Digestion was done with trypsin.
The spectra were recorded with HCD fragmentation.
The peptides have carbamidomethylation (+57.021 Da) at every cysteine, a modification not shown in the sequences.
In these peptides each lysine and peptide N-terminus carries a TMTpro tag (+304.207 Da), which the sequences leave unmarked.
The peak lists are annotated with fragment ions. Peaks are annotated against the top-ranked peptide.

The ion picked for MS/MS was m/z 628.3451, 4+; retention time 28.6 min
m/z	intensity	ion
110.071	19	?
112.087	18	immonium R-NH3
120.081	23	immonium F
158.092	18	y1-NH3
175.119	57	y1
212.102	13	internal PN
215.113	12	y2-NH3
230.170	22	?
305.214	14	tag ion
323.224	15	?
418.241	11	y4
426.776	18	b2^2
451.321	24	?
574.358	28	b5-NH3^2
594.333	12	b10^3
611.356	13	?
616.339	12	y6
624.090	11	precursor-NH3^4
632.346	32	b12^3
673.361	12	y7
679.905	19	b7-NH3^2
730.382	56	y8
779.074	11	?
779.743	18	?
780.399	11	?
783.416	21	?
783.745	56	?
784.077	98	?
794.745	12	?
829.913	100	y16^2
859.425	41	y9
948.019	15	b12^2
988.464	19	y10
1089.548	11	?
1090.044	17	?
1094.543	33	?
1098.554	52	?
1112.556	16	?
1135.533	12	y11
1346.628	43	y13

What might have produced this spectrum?
KDVGRPNFEEGGPTSVGR
Est. probability: 99%
Also possible: none found

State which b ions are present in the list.
b2, b10 and b12.